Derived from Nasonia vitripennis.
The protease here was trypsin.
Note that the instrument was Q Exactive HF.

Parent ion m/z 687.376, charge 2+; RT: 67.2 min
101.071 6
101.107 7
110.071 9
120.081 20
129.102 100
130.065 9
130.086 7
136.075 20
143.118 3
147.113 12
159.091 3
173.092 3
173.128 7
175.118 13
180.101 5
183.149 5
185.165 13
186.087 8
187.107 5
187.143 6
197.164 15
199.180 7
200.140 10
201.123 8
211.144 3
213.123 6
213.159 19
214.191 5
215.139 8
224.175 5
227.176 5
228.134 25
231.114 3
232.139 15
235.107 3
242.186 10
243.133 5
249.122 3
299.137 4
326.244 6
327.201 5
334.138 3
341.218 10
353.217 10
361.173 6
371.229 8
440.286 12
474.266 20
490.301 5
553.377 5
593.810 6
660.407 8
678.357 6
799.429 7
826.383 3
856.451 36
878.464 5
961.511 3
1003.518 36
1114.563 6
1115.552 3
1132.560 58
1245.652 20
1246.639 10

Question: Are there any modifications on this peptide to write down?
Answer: No.

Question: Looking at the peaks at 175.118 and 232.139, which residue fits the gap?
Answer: Gap: 57.021 | Match: glycine (G) | Residue mass: 57.021

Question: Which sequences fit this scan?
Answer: KIEFGLPDLEGR [99%]

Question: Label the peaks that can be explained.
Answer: 1132.56 (y10), 1003.52 (y9), 856.45 (y8), 474.27 (y4), 1245.65 (y11), 120.08 (Imm-F), 232.14 (y2), 175.12 (y1), 353.22 (b3-H2O), 242.19 (b2), 371.23 (b3), 215.14 (IE-CO internal), 799.43 (y7), 101.11 (a1), 214.19 (a2), 183.15 (LP-CO internal), 243.13 (IE internal), 224.18 (b2-H2O), 334.14 (EFG internal), 211.14 (LP internal)

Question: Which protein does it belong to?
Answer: 26S proteasome regulatory subunit 7 (100113655, A0A7M7G840), residues 341 to 352.

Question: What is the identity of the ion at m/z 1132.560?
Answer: m/z 1132.560, ion y10, the last 10 residues (EFGLPDLEGR), charge 1+.

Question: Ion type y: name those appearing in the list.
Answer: y1, y2, y4, y7, y8, y9, y10 and y11.